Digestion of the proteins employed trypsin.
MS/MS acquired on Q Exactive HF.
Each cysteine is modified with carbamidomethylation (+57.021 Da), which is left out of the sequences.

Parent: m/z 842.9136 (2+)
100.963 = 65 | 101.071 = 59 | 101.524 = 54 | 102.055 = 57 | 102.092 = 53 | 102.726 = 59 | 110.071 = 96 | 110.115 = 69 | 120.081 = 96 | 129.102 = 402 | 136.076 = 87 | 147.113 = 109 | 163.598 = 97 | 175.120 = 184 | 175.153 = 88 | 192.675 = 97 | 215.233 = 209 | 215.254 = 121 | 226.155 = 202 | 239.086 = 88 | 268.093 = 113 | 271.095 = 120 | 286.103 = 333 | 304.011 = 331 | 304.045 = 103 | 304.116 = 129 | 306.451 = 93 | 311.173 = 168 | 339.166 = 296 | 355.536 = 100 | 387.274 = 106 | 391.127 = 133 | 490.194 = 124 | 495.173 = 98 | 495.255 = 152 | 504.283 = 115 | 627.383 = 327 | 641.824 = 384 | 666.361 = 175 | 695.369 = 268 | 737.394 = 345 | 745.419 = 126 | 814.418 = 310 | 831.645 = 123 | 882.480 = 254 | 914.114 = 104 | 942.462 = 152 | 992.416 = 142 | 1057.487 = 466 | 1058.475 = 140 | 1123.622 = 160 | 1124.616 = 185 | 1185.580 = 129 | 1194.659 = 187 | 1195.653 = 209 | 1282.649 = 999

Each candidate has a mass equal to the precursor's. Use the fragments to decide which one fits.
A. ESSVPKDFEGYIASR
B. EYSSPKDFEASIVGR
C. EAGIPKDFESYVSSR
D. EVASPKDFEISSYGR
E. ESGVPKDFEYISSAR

ESSVPKDFEGYIASR, choice A.

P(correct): 99%
Annotation: 102.055 -> a1; 120.081 -> F immonium; 136.076 -> Y immonium; 175.120 -> y1; 286.103 -> b3-H2O; 304.116 -> b3; 641.824 -> y11 2+; 666.361 -> y6; 942.462 -> y8; 1057.487 -> y9; 1058.475 -> b10-H2O; 1185.580 -> y10; 1282.649 -> y11